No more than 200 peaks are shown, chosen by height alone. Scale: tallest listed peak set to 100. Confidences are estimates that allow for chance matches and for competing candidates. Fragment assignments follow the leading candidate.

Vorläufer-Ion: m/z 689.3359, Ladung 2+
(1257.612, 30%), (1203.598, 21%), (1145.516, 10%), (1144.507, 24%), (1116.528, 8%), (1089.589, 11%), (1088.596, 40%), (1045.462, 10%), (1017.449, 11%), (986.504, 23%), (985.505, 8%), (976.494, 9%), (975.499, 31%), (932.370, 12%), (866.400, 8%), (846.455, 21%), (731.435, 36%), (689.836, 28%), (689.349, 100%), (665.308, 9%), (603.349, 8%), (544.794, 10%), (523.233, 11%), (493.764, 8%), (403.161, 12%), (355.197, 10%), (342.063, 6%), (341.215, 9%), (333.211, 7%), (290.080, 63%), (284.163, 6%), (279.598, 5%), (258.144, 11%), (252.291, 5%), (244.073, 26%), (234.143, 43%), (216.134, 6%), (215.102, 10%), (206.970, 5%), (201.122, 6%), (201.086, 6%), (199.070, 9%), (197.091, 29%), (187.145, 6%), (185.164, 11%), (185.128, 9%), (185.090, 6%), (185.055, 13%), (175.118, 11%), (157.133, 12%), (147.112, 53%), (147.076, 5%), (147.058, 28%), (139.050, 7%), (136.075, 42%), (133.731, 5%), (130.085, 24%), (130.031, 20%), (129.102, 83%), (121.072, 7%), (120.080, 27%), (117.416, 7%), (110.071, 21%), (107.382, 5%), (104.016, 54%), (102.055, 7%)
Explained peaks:
147.112 → y_1 +K
234.143 → y_2 +S
333.211 → y_3 +V
731.435 → y_6 +ERI
846.455 → y_7 +D
975.499 → y_8 +E
1088.596 → y_9 +L
544.794 → y_9^2
1203.598 → y_10 +D
290.080 → b_2 +C[Propionamide]D
403.161 → b_3 +L
932.370 → b_7
1045.462 → b_8 +I
523.233 → b_8^2
1144.507 → b_9 +V
129.102 → y_1-H2O
130.085 → y_1-NH3
216.134 → y_2-H2O
147.058 → a_1
1116.528 → a_9
102.055 → immonium E
976.494 → y_8 M+1
1145.516 → b_9 M+1
Suggested sequence: C[Propionamide]DLEDERIVSK, strong
Formula: C56H96N16O22S
Calculated mass: 1376.6606 Da
Error: -2.4 ppm
Share of listed intensity explained: 46%
Bond coverage: 9 of 10
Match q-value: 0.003

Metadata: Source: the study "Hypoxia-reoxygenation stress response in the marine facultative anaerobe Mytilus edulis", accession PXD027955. The specimen is from Mytilus edulis. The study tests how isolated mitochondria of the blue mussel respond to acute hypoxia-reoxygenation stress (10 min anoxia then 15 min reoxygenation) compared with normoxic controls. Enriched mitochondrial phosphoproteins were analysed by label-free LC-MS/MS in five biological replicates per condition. The sample: material: digestive gland mitochondria; extract: phosphoprotein enrichment; treatment: hypoxia-reoxygenation (10 min anoxia, 15 min reoxygenation). The peptides result from digestion with trypsin. MS instrument: Q Exactive.